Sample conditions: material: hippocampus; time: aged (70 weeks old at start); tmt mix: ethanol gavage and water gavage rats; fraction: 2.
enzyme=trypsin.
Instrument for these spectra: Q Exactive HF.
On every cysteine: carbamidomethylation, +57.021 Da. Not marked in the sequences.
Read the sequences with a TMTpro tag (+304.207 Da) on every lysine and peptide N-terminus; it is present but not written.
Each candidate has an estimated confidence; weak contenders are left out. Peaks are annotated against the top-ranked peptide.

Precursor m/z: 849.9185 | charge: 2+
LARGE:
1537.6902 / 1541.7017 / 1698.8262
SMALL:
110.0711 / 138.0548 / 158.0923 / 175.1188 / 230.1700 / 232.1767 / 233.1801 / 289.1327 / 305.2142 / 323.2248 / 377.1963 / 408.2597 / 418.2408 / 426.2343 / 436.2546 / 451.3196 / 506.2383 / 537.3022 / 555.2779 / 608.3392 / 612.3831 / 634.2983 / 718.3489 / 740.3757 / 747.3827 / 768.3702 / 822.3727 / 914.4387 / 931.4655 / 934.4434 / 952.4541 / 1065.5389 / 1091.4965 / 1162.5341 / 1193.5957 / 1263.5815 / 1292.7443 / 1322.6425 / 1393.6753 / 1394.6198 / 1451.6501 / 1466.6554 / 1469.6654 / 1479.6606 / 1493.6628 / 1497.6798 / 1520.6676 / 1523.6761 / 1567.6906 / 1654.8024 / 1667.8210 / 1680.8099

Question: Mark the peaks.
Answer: y1 +R (175.1188), y3 +AM (377.1963), y4 +E (506.2383), y5 +Q (634.2983), y6 +L (747.3827), y8 +PS (931.4655), y9 +C (1091.4965), y10 +A (1162.5341), y11 +T (1263.5815), b1 +M (436.2546), b2 +T (537.3022), b3 +A (608.3392), b4 +C (768.3702), b6 +PS (952.4541), b7 +L (1065.5389), b8 +Q (1193.5957), b9 +E (1322.6425), b10 +A (1393.6753), y1-NH3 (158.0923), y2-NH3 (289.1327), y8-NH3 (914.4387), b6-H2O (934.4434), a1 (408.2597), a4 (740.3757), prec (1698.8262), int PSLQ (426.2343), int PSLQE (555.2779), intact tag (305.2142)

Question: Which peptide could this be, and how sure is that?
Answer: MTACPSLQEAMR (confidence 0.99)